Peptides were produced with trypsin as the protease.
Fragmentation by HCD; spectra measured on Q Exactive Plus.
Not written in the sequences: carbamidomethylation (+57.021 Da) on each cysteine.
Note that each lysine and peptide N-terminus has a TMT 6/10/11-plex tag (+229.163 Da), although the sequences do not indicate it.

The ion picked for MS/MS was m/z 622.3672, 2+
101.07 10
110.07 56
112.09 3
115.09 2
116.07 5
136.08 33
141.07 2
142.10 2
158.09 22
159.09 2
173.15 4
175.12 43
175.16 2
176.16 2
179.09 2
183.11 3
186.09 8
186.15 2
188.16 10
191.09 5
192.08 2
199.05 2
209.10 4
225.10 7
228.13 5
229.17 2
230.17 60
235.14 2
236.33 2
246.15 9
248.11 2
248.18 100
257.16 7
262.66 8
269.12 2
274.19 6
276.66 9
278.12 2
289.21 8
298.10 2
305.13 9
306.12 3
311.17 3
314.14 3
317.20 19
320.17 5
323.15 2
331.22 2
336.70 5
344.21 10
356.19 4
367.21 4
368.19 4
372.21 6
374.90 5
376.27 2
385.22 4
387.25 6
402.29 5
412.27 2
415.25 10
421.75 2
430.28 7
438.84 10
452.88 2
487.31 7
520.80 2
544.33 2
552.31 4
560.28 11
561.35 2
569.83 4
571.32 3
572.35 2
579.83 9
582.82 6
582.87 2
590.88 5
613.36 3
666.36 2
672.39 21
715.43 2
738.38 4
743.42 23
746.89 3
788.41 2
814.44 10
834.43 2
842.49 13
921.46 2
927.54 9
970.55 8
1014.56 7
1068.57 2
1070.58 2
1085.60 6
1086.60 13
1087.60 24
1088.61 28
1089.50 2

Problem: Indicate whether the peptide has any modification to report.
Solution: No modification to report.

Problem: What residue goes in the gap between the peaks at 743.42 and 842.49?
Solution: The distance between the peaks is 99.07, which fits the residue mass of valine (V), 99.07.

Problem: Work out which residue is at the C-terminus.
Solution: R = arginine.

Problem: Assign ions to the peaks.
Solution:
y1 +R	175.12
y2 +V	274.19
y5 +AVQ	572.35
y8 +GGQ	814.44
y9 +L	927.54
b1 +S	317.20
b2 +L	430.28
b3 +G	487.31
b4 +G	544.33
b5 +Q	672.39
b6 +A	743.42
b7 +V	842.49
b8 +Q	970.55
y1-NH3	158.09
y2-NH3	257.16
y3-NH3	385.22
b2-H2O	412.27
a1	289.21
a2	402.29
a6	715.43
p-H2O++	613.36
int(LGG)	228.13
int(GGQA)	314.14
int(LGGQ)	356.19
immonium Q	101.07
immonium R-NH3	112.09
tag ion	230.17

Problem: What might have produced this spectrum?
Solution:
- SLGGQAVQVR: near certain

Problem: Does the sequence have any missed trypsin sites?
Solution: There are none.

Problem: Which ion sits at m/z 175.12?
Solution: Peak m/z 175.12 -> y1: the last residue (R), charge 1+.